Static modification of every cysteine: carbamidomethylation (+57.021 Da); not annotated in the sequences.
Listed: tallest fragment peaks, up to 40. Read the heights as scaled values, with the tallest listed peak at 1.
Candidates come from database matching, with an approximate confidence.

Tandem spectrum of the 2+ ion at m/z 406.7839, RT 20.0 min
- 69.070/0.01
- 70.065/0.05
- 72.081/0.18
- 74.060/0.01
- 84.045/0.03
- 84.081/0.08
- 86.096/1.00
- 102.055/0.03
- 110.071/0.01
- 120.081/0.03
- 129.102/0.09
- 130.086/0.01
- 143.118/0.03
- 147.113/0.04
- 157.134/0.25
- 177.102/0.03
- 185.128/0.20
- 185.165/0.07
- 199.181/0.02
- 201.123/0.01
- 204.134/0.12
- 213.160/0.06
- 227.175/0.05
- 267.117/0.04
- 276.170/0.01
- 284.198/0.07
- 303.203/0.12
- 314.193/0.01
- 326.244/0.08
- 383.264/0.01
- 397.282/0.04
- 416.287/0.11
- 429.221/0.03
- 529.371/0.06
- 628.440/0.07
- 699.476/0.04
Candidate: LAVILVGK, 99%
Modifications: none
Calculated monoisotopic mass: 811.5531 Da
Precursor error: +0.2 ppm
Explained intensity: 89%
Cleavages seen: 7 of 7
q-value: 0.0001
Protein: Bifunctional protein FolD (folD, P56467)
Neutral mass: 811.553 Da
Explained peaks:
72.081 → Imm-V
84.081 → Imm-K-NH3
86.096 → Imm-L/I
129.102 → y1-H2O+
130.086 → y1-NH3+
147.113 → y1+
157.134 → a2+
185.128 → b2+
185.165 → internal-VI-CO
199.181 → internal-IL-CO
204.134 → y2+
213.160 → internal-VI
227.175 → internal-IL
284.198 → b3+
303.203 → y3+
326.244 → internal-VIL
383.264 → internal-ILVG
397.282 → b4+
416.287 → y4+
529.371 → y5+
628.440 → y6+
699.476 → y7+

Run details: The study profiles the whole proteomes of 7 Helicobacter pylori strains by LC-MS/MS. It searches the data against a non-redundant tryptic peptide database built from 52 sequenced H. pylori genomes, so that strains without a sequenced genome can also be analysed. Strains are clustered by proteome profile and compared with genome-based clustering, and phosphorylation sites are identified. Recorded for this sample: organism: Helicobacter pylori. Enzyme used for proteolysis: trypsin.